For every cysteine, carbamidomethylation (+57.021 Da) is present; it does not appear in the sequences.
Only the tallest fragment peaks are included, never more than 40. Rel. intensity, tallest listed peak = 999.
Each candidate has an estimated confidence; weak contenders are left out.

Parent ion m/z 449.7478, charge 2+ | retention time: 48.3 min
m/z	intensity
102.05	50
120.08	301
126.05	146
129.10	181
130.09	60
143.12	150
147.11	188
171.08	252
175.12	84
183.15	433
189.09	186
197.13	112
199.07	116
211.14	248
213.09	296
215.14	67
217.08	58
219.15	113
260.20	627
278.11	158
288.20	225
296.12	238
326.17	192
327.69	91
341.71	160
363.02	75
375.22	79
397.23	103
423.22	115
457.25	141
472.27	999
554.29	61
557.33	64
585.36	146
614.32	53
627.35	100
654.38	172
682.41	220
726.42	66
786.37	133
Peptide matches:
* ESPLPDIK (high)
Mods: none
Formula: C40H67N9O14
Calculated monoisotopic mass: 897.4807 Da
Mass error: +0.3 ppm
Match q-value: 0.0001
Protein: Cytochrome c oxidase subunit 4 (ROHU_011334, A0A498LTU8)
Position in protein: 43-50
Taxon: Labeo rohita
Identified fragments: 147.11 is y1, 260.20 is y2, 375.22 is y3, 472.27 is y4, 585.36 is y5, 682.41 is y6, 341.71 is y6^2, 217.08 is b2, 129.10 is y1-H2O, 130.09 is y1-NH3, 199.07 is b2-H2O, 296.12 is b3-H2O, 102.05 is a1, 189.09 is a2, 183.15 is internal-PL-CO, 211.14 is internal-PL, 213.09 is internal-PD, 326.17 is internal-LPD, 423.22 is internal-PLPD

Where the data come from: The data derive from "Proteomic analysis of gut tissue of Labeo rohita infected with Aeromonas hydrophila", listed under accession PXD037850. Source species: Labeo rohita. Recorded for this sample: material: intestine tissue; treatment: vehicle (PBS injection); time: 48 hours post infection. Proteins were cut into peptides with trypsin. Fragmentation: HCD; instrument: Orbitrap Fusion.